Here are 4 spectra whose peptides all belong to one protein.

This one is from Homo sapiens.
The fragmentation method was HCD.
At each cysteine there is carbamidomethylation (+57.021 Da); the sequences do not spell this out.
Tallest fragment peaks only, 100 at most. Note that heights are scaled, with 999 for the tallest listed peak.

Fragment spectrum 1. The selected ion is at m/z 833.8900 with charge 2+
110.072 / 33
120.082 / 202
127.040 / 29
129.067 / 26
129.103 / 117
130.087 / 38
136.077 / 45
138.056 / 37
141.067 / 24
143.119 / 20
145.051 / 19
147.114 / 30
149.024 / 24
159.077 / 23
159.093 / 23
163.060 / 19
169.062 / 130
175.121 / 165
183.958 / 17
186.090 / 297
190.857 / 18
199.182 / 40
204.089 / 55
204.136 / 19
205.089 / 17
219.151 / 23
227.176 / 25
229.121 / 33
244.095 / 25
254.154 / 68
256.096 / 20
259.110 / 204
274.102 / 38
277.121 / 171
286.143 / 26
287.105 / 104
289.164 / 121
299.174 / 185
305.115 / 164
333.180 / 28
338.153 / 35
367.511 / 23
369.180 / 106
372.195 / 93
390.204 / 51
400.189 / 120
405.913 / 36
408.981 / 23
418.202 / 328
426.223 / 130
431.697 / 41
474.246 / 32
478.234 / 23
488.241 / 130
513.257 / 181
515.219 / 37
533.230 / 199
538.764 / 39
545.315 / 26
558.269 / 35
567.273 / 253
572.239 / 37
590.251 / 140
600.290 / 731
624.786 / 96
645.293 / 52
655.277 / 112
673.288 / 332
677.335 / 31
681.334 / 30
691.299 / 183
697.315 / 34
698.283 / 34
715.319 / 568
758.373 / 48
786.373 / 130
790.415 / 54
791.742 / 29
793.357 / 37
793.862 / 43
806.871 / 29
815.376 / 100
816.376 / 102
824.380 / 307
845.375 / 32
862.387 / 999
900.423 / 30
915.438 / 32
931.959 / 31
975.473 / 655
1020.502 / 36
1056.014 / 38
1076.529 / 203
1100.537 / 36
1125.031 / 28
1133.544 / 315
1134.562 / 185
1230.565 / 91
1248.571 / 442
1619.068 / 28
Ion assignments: 175.121 = y1+ +R, 289.164 = y2+ +N, 426.223 = y3+ +H, 513.257 = y4+ +S, 600.290 = y5+ +S, 715.319 = y6+ +D, 862.387 = y7+ +F, 431.697 = y7++, 975.473 = y8+ +L, 488.241 = y8++, 1076.529 = y9+ +T, 538.764 = y9++, 1133.544 = y10+ +G, 567.273 = y10++, 1248.571 = y11+ +D, 624.786 = y11++, 681.334 = y12++ +L, 159.077 = b2+ +GT, 558.269 = y10-H2O++, 1230.565 = y11-H2O+, 141.067 = b2-H2O+, 229.121 = int. LD, 286.143 = int. LDG, 110.072 = immonium H, 120.082 = immonium F
Peptide matches:
1) GTFLDGTLFDSSHNR	90%

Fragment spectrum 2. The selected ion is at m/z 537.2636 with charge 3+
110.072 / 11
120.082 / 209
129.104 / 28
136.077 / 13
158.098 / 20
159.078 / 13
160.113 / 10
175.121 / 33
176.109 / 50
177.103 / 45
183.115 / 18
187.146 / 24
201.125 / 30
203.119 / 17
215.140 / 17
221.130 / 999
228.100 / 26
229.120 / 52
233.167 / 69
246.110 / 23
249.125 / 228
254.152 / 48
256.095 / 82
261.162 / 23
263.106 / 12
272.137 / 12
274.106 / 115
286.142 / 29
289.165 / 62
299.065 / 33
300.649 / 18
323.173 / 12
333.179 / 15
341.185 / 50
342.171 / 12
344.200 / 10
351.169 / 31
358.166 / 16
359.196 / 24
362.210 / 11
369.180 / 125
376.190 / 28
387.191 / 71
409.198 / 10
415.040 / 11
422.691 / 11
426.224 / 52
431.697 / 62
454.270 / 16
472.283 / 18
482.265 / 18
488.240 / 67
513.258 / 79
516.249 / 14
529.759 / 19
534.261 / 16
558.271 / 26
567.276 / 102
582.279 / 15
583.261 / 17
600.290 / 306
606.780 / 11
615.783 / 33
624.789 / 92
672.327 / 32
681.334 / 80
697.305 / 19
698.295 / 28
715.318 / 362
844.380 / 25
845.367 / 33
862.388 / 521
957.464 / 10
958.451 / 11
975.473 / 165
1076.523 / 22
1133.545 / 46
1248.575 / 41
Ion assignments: 175.121 = y1+ +R, 289.165 = y2+ +N, 426.224 = y3+ +H, 513.258 = y4+ +S, 600.290 = y5+ +S, 300.649 = y5++, 715.318 = y6+ +D, 358.166 = y6++, 862.388 = y7+ +F, 431.697 = y7++, 975.473 = y8+ +L, 488.240 = y8++, 1076.523 = y9+ +T, 1133.545 = y10+ +G, 567.276 = y10++, 1248.575 = y11+ +D, 624.789 = y11++, 681.334 = y12++ +L, 249.125 = b2+ +TF, 362.210 = b3+ +L, 534.261 = b5+ +DG, 272.137 = y2-NH3+, 409.198 = y3-NH3+, 582.279 = y5-H2O+, 583.261 = y5-NH3+, 697.305 = y6-H2O+, 698.295 = y6-NH3+, 844.380 = y7-H2O+, 845.367 = y7-NH3+, 422.691 = y7-H2O++, 957.464 = y8-H2O+, 958.451 = y8-NH3+, 529.759 = y9-H2O++, 558.271 = y10-H2O++, 615.783 = y11-H2O++, 672.327 = y12-H2O++, 344.200 = b3-H2O+, 516.249 = b5-H2O+, 221.130 = a2+, 159.078 = int. GT, 187.146 = int. TL-CO, 201.125 = int. LD-CO, 215.140 = int. TL, 229.120 = int. LD, 233.167 = int. FL-CO, 256.095 = int. DGT-H2O, 261.162 = int. FL, 263.106 = int. FD, 274.106 = int. DGT, 286.142 = int. LDG, 376.190 = int. FLD, 387.191 = int. LDGT, 110.072 = immonium H, 120.082 = immonium F
Peptide matches:
1) TFLDGTLFDSSHNR	99%

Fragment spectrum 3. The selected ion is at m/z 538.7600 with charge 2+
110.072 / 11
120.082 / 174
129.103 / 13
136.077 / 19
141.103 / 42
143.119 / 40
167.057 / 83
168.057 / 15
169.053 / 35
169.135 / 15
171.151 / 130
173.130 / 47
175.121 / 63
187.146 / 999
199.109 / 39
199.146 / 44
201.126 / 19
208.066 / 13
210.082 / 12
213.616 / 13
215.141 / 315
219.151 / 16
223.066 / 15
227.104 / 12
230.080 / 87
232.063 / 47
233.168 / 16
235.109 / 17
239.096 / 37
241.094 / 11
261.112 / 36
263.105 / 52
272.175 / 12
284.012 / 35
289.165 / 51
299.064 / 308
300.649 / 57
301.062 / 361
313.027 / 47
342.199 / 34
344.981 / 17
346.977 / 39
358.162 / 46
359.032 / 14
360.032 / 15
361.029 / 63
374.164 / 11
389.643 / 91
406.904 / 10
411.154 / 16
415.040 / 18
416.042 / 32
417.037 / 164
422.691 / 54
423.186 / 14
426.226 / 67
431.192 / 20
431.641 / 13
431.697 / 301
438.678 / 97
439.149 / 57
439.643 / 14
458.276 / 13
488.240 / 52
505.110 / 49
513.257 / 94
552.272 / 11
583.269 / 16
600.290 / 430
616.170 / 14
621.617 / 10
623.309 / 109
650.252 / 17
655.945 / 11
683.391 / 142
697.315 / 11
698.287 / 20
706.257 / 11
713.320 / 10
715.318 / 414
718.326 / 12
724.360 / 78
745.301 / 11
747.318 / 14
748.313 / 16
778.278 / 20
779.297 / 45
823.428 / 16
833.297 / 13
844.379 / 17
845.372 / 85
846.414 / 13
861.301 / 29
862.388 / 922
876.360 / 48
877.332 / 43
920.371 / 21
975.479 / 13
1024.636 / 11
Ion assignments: 175.121 = y1+ +R, 289.165 = y2+ +N, 426.226 = y3+ +H, 513.257 = y4+ +S, 600.290 = y5+ +S, 300.649 = y5++, 715.318 = y6+ +D, 358.162 = y6++, 862.388 = y7+ +F, 431.697 = y7++, 975.479 = y8+ +L, 488.240 = y8++, 215.141 = b2+ +TL, 583.269 = y5-NH3+, 698.287 = y6-NH3+, 844.379 = y7-H2O+, 422.691 = y7-H2O++, 423.186 = y7-NH3++, 187.146 = a2+, 235.109 = int. FD-CO, 263.105 = int. FD, 110.072 = immonium H, 120.082 = immonium F
Peptide matches:
1) TLFDSSHNR	90%

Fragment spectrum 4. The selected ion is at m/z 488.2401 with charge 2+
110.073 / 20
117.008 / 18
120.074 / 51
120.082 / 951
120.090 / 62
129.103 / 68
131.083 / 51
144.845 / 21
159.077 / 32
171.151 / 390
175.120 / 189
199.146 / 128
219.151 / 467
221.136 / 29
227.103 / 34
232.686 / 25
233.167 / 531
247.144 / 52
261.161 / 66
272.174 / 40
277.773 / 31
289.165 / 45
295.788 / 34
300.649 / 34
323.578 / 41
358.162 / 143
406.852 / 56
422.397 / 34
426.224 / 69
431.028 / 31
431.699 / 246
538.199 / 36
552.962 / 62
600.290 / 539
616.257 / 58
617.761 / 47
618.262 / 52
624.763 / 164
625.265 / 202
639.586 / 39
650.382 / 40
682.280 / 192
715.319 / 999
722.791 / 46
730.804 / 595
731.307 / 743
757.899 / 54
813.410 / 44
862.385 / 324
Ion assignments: 175.120 = y1+ +R, 289.165 = y2+ +N, 426.224 = y3+ +H, 600.290 = y5+ +SS, 300.649 = y5++, 715.319 = y6+ +D, 358.162 = y6++, 862.385 = y7+ +F, 431.699 = y7++, 261.161 = b2+ +LF, 233.167 = a2+, 110.073 = immonium H, 120.082 = immonium F
Peptide matches:
1) LFDSSHNR	99%

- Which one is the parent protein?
  Peptidyl-prolyl cis-trans isomerase FKBP9 (FKBP9, O95302).

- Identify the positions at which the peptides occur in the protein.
  GTFLDGTLFDSSHNR (175-189), TFLDGTLFDSSHNR (176-189), TLFDSSHNR (181-189), LFDSSHNR (182-189).

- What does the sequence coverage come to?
  3% coverage, from 15 of 570 residues.